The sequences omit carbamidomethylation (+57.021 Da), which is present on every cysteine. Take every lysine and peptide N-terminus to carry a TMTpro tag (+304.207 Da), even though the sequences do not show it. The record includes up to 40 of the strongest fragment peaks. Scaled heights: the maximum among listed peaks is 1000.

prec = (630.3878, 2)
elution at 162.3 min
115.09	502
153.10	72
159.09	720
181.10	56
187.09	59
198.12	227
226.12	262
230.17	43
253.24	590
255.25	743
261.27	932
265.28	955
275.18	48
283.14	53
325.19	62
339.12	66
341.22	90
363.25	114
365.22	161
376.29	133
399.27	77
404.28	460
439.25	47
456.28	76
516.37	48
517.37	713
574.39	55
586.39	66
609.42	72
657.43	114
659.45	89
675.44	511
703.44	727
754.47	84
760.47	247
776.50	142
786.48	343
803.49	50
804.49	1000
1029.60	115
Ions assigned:
y4	456.28
b1 +V	404.28
b2 +L	517.37
b3 +W	703.44
b4 +T	804.49
b6 +PQ	1029.60
y3-H2O	341.22
y4-NH3	439.25
b4-H2O	786.48
a1	376.29
a3	675.44
a4	776.50
internal-PQ-CO	198.12
internal-PQ	226.12
imm(W)	159.09
Peptide candidates:
* VLWTPQVL (confidence 98%)
Modifications: only the fixed ones; Calculated mass: 1258.7610 Da; Precursor mass error: +0.0 ppm; Explained intensity: 51%; Cleavages seen: 5 of 7; Residues whose order the peaks leave open: P5-Q6, V7-L8

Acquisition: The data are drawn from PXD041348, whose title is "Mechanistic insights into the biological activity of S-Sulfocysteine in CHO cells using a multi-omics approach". Derived from Cricetulus griseus. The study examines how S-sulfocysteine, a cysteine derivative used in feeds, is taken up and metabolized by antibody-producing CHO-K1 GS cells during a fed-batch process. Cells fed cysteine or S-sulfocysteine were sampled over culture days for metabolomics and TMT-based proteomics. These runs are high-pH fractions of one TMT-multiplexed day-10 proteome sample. Recorded for this sample: run type: fraction series; strain: CHO-K1 GS; material: cells; extract: tryptic peptides, high pH reversed-phase fraction; fraction: fraction 4. Protease for the digest: trypsin. Instrument for these spectra: timsTOF Pro.